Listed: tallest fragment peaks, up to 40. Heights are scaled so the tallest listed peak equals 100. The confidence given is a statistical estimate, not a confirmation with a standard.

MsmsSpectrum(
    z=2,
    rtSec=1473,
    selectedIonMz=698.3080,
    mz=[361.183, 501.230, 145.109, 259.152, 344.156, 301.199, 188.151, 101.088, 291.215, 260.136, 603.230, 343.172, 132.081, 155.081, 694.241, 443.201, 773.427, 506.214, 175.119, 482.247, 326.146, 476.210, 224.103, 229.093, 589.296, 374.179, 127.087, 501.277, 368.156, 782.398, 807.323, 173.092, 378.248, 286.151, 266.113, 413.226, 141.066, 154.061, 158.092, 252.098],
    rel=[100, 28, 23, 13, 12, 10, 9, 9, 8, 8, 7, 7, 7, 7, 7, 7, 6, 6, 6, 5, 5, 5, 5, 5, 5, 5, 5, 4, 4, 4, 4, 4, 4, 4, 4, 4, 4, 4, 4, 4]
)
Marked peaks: cleaved tag (145.11), y1-17 (158.09), y1 (175.12), b1 (260.14), y2-18 (343.17), y2-17 (344.16), y2 (361.18), b2 (374.18), y3 (476.21), a3 (506.21), y4 (589.30), b4 (694.24), b5 (807.32)
Top hit: [+144.1021]-DNC[+57.0215]C[+57.0215]ILDE[+57.0215]R
Confidence: high, 90%
Close rivals: n/a
Elemental formula: C51[13C]3H90N17[15N]O21S2 | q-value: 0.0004 | Stretches of unproven order: none

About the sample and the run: Species: Homo sapiens. Recorded for this sample: material: brain vessel tissue; groups in itraq mix: control and three intracranial aneurysm subgroups (pooled). Protease for the digest: trypsin. Fragmentation: HCD; instrument: LTQ Orbitrap.